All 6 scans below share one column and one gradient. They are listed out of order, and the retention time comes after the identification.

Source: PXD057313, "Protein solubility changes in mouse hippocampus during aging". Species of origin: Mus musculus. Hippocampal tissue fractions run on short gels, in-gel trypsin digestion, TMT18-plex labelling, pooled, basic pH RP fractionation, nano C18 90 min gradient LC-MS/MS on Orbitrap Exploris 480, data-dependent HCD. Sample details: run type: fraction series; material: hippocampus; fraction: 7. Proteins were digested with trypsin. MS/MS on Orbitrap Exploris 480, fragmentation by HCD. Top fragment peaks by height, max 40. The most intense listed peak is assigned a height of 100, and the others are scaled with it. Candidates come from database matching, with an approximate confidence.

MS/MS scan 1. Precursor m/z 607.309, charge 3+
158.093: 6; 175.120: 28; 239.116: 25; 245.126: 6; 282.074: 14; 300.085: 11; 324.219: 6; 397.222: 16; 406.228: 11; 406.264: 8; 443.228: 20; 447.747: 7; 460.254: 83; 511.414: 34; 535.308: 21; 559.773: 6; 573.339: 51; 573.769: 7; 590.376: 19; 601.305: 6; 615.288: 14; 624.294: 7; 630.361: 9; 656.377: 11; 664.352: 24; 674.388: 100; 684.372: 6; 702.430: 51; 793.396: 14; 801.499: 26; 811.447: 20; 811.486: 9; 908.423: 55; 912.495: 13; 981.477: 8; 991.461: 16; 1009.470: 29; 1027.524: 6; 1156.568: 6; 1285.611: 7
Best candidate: [TMTpro]-TEEEDTHTLPTSR
Confidence in the match: very high, 99%
Explained peaks: y(1)-NH3 158.09 | y(1) 175.12 | int(TH) 239.12 | y(2)-NH3 245.13 | y(7)-H2O++ 397.22 | y(7)++ 406.23 | b(1) 406.26 | y(4)-NH3 443.23 | y(8)-H2O++ 447.75 | y(4) 460.25 | b(2) 535.31 | y(5) 573.34 | b(7)++ 573.77 | parent-H2O+++ 601.31 | b(8)-H2O++ 615.29 | b(8)++ 624.29 | y(6)-H2O 656.38 | b(3) 664.35 | y(6) 674.39 | b(4) 793.40 | y(7) 811.45 | b(5) 908.42 | y(8) 912.50 | a(6) 981.48 | b(6)-H2O 991.46 | b(6) 1009.47 | y(9) 1027.52 | y(10) 1156.57 | y(11) 1285.61
Eluted at 35.6 min

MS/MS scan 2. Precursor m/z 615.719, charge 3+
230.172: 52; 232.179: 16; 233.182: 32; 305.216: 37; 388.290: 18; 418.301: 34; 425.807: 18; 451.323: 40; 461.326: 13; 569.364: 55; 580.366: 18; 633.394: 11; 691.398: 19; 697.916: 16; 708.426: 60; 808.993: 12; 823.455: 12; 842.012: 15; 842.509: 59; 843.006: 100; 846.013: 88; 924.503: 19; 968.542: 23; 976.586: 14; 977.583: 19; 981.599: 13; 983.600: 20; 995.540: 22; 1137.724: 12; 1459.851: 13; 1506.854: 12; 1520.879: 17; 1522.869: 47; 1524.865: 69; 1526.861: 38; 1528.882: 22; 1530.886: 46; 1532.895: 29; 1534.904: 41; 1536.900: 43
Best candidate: [TMTpro]-LK[TMTpro]ATDQEK[TMTpro]
Confidence in the match: very high, 99%
Explained peaks: intact tag 305.22 | b(1) 418.30 | b(2)++ 425.81 | y(1) 451.32 | b(3)++ 461.33 | b(5)++ 569.36 | y(2) 580.37 | b(6)++ 633.39 | y(3)-NH3 691.40 | b(7)++ 697.92 | y(3) 708.43 | y(4) 823.46 | y(5) 924.50 | y(6) 995.54 | b(5) 1137.72
Eluted at 61.7 min

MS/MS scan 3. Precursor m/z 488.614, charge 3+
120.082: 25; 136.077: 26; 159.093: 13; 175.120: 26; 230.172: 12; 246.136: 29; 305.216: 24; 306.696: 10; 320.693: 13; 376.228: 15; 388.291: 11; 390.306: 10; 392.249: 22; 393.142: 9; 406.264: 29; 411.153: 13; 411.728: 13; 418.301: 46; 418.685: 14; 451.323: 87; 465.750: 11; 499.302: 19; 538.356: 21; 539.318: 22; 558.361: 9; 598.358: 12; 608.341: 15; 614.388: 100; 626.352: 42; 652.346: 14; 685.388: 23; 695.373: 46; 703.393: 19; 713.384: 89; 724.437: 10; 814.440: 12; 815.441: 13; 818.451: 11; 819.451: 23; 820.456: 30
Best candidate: [TMTpro]-SFSSHYK[TMTpro]
Confidence in the match: very high, 99%
Explained peaks: imm F 120.08 | imm Y 136.08 | intact tag 305.22 | y(3)++ 376.23 | b(1) 392.25 | y(1) 451.32 | b(2) 539.32 | a(3) 598.36 | b(3)-H2O 608.34 | y(2) 614.39 | b(3) 626.35 | a(4) 685.39 | b(4)-H2O 695.37 | b(4) 713.38
Eluted at 50.7 min

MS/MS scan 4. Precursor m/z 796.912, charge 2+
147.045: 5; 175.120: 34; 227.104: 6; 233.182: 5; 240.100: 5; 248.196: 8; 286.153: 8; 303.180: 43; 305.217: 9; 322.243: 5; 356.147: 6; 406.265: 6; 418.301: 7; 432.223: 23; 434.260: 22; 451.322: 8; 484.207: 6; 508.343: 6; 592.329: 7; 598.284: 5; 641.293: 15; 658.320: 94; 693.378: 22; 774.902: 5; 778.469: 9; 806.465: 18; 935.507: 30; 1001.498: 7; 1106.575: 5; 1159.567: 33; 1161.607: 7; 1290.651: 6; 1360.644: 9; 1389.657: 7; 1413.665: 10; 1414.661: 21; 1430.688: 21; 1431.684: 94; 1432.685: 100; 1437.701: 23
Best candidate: [TMTpro]-EGTTLEPEEQR
Confidence in the match: very high, 99%
Explained peaks: y(1) 175.12 | int(EP) 227.10 | y(2)-NH3 286.15 | y(2) 303.18 | intact tag 305.22 | int(EPE) 356.15 | a(1) 406.27 | y(3) 432.22 | b(1) 434.26 | int(PEEQ) 484.21 | b(3) 592.33 | y(5)-NH3 641.29 | y(5) 658.32 | b(4) 693.38 | a(5) 778.47 | b(5) 806.47 | b(6) 935.51 | y(8) 1001.50 | y(10) 1159.57 | b(8) 1161.61 | b(9) 1290.65
Eluted at 47.0 min

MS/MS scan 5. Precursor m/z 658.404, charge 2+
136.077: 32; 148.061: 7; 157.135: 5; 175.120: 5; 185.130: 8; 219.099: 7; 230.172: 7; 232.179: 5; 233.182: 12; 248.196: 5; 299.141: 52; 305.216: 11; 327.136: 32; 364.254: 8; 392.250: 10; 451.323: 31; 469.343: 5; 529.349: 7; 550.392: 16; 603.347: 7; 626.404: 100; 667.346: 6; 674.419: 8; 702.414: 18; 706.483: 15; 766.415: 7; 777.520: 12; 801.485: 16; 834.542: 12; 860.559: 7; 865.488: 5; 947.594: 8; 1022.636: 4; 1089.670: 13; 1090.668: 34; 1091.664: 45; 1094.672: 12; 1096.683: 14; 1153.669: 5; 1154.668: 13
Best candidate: [TMTpro]-SM[Oxidation]AGVVK[TMTpro]
Confidence in the match: very high, 99%
Explained peaks: intact tag 305.22 | a(1) 364.25 | b(1) 392.25 | y(1) 451.32 | y(2) 550.39 | b(4)-CH4SO 603.35 | parent-CH4SO++ 626.40 | b(4) 667.35 | b(5)-CH4SO 702.41 | y(4) 706.48 | b(5) 766.42 | y(5) 777.52 | b(6)-CH4SO 801.49 | y(6)-CH4SO 860.56 | b(6) 865.49
Eluted at 46.1 min

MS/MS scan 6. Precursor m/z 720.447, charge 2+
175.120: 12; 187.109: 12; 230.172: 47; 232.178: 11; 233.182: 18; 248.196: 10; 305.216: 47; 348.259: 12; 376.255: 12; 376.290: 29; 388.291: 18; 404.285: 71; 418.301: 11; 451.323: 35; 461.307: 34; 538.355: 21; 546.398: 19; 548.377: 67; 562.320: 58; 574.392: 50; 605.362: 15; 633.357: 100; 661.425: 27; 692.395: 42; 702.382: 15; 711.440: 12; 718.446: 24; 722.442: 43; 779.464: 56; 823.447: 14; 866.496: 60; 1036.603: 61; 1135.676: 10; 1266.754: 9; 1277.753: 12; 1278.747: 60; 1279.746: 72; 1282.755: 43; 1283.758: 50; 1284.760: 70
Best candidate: [TMTpro]-VGLSGPSSK[TMTpro]
Confidence in the match: very high, 99%
Explained peaks: intact tag 305.22 | a(1) 376.29 | b(1) 404.29 | y(1) 451.32 | b(2) 461.31 | y(2) 538.36 | a(3) 546.40 | b(3) 574.39 | b(4) 661.43 | parent-H2O++ 711.44 | b(5) 718.45 | y(4) 722.44 | y(5) 779.46 | y(6) 866.50 | y(8) 1036.60
Eluted at 77.9 min